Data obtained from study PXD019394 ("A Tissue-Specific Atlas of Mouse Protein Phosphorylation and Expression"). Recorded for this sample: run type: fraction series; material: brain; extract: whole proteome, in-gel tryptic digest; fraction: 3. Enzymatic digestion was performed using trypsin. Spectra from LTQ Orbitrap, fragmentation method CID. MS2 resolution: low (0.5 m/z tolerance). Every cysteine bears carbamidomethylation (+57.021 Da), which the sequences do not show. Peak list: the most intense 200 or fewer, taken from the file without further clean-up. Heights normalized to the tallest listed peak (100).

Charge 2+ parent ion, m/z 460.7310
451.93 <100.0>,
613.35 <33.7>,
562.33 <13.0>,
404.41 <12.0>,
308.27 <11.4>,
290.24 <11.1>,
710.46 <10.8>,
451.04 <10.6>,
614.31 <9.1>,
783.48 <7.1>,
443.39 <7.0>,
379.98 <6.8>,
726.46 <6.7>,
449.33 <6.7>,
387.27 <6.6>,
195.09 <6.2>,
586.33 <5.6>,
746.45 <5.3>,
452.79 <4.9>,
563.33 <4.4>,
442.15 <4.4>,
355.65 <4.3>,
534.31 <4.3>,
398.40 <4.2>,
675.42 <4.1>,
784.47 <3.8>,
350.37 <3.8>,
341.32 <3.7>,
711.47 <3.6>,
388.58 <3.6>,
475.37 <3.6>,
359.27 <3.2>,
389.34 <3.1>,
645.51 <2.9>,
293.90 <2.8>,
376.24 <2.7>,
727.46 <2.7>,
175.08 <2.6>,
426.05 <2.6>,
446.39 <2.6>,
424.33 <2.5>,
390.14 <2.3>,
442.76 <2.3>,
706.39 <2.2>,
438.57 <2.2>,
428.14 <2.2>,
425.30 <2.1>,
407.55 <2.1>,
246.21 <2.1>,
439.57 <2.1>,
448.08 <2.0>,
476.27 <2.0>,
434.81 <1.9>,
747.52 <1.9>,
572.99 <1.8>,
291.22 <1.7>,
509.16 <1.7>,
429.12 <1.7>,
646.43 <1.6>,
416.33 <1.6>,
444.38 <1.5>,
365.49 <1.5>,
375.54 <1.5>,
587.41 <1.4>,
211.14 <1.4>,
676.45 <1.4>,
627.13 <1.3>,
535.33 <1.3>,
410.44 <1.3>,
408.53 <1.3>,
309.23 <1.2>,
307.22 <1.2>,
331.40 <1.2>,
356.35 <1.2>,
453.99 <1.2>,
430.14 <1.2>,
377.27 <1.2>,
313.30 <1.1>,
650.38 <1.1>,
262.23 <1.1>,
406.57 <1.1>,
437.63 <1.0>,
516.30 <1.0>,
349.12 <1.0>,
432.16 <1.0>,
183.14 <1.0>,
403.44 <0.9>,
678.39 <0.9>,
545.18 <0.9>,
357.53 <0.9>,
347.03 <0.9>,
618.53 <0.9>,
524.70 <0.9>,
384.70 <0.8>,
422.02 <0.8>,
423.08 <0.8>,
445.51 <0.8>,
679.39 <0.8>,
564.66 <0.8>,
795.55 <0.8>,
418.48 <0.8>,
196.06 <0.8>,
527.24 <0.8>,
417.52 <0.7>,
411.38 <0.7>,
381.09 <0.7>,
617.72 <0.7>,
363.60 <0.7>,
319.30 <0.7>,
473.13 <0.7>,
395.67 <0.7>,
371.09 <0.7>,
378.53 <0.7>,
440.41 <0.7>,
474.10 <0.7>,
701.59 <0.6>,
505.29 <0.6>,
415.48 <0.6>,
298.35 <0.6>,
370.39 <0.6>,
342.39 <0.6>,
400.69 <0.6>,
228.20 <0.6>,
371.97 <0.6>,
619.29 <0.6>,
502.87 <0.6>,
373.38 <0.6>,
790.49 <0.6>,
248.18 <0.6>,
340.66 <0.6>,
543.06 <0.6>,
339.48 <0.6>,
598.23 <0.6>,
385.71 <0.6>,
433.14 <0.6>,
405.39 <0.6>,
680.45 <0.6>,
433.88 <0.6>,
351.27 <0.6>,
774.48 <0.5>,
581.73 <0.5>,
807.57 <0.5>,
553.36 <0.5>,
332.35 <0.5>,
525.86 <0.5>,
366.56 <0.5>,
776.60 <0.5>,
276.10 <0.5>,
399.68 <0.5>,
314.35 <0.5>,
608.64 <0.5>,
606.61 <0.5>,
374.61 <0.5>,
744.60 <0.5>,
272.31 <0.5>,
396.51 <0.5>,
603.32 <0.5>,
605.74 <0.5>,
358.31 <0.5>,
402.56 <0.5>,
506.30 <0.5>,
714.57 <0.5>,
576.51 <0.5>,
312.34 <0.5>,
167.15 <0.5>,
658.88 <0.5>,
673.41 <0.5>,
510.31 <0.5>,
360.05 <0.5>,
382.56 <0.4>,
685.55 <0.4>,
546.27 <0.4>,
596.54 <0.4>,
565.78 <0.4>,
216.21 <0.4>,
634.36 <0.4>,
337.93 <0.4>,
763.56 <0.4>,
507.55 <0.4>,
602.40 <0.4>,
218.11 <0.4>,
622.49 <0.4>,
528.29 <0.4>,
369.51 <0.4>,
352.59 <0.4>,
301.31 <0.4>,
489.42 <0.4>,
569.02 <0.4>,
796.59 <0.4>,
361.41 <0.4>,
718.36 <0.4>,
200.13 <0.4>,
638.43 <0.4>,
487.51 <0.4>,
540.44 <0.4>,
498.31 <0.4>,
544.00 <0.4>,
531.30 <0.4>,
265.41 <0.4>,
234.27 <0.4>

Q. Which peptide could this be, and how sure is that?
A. HGLPEPDR (confidence 0.99)

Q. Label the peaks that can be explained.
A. y5 (613.35), y6 (726.46), y7 (783.48), b2 (195.09), b3 (308.27), b5 (534.31), b7 (746.45), y2 or b3-18 (290.24), prec-18^2+ (451.93), b5 isotope (535.33), y5 isotope (614.31), y6 isotope (727.46), b7 isotope (747.52), y7 isotope (784.47)